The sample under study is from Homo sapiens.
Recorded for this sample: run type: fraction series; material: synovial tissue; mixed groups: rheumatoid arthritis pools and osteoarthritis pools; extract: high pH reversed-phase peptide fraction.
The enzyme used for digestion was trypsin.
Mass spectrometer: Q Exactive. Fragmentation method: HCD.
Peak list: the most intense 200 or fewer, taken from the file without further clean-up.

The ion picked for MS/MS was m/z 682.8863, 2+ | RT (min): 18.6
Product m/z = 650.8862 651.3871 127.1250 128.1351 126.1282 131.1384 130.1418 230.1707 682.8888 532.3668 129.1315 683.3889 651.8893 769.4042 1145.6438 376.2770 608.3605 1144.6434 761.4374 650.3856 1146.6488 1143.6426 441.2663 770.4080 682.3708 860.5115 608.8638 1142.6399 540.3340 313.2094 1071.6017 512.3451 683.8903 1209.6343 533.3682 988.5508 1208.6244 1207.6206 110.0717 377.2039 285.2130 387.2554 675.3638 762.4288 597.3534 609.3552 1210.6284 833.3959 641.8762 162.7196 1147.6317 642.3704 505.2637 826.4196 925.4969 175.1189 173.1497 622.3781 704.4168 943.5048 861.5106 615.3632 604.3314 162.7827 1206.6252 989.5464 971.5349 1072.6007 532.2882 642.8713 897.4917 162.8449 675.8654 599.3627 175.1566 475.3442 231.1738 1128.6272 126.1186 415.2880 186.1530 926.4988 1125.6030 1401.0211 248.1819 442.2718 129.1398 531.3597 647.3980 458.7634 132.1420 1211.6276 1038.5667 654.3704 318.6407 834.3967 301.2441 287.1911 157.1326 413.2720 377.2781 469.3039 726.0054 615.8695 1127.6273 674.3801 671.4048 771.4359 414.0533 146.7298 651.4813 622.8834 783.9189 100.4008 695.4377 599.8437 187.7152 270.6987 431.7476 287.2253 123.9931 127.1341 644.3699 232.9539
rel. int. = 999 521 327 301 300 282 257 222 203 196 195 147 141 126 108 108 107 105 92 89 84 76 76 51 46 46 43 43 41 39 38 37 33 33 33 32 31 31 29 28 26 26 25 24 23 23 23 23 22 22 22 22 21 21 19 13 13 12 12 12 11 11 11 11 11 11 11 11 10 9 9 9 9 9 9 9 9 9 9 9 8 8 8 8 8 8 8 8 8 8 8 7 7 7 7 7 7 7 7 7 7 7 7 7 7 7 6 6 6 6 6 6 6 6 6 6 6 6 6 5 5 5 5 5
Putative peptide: (tmt)-M(ox)QVGGDGVK(tmt)
ID confidence: confident, 99%
Mods: a TMT 6/10/11-plex tag on the N-terminus, oxidation on M1 and a TMT 6/10/11-plex tag on K9 | Elemental formula: C52[13C]8H103N13[15N]2O18S | Precursor error: +3.3 ppm | Matched intensity: 76% | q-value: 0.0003 | Order taken from the database: none
What each peak is: {"126.1186": "reporter ion", "126.1282": "reporter ion", "127.1250": "reporter ion", "127.1341": "reporter ion", "128.1351": "reporter ion", "129.1315": "reporter ion", "129.1398": "reporter ion", "130.1418": "reporter ion", "131.1384": "reporter ion", "132.1420": "reporter ion isotope", "230.1707": "cleaved tag", "231.1738": "cleaved tag isotope", "376.2770": "y1", "377.2039": "b1", "377.2781": "y1 isotope", "441.2663": "b2-CH4SO", "442.2718": "b2-CH4SO isotope", "475.3442": "y2", "505.2637": "b2", "532.3668": "y3", "533.3682": "y3 isotope", "540.3340": "b3-CH4SO", "597.3534": "b4-CH4SO", "604.3314": "b3", "647.3980": "y4", "650.8862": "prec-CH4SO++", "651.3871": "prec-CH4SO++ isotope", "651.8893": "prec-CH4SO++ 2nd isotope", "674.3801": "prec-NH3++", "682.8888": "prec++", "683.3889": "prec++ isotope", "683.8903": "prec++ 2nd isotope", "704.4168": "y5", "761.4374": "y6", "769.4042": "b6-CH4SO", "770.4080": "b6-CH4SO isotope", "833.3959": "b6", "834.3967": "b6 isotope", "860.5115": "y7", "861.5106": "y7 isotope", "925.4969": "b8-CH4SO", "926.4988": "b8-CH4SO isotope", "971.5349": "y8-NH3", "988.5508": "y8", "989.5464": "y8 isotope"}